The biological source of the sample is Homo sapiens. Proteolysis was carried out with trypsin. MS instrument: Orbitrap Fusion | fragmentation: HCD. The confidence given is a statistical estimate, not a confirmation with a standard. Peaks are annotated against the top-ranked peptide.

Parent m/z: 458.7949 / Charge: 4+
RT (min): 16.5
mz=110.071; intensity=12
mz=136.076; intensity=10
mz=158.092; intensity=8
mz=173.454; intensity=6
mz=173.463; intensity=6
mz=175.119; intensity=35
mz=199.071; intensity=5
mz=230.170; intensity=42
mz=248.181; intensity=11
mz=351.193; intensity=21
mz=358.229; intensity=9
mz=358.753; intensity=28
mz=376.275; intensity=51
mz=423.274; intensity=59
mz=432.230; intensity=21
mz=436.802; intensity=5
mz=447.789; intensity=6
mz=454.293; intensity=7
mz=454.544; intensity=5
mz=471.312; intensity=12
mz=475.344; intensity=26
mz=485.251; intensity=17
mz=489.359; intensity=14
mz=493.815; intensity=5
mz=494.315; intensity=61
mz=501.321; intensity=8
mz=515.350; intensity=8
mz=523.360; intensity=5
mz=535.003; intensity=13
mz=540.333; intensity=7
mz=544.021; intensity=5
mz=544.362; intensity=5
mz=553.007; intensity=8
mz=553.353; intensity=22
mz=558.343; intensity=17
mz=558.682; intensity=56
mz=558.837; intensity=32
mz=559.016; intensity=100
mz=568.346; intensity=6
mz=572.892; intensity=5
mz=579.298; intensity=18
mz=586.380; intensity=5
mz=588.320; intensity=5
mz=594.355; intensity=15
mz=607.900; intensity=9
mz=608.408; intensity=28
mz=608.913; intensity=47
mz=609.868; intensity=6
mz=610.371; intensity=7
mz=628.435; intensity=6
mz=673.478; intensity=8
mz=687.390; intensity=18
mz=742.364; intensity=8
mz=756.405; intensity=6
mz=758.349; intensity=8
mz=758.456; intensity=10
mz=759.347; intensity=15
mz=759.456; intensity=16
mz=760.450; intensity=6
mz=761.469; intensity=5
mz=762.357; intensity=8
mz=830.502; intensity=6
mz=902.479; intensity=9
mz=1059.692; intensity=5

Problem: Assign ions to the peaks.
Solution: 158.092: y1-NH3; 175.119: y1; 230.170: cleaved tag; 358.753: y4++; 423.274: y5++; 436.802: b4++; 454.293: prec-H2O++++; 454.544: prec-H2O++++ 13C; 494.315: b5++; 501.321: y9+++; 515.350: y2-NH3; 553.353: b9+++; 558.837: b6++; 594.355: b7++; 628.435: y3-NH3

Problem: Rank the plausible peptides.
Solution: (tmt)-TLAK(tmt)DEALK(tmt)R
Estimated confidence: confident, 99%

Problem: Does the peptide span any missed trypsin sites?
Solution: 2, on the C-terminal side of K4 and K9.

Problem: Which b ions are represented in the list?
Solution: b4, b5, b6, b7 and b9.

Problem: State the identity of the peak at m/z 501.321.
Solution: m/z 501.321 is labelled y9+++, which refers to the last 9 residues (LAKDEALKR), charge 3+.

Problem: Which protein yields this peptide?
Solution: VPS35 endosomal protein-sorting factor-like (VPS35L, Q7Z3J2), residues 877 to 886.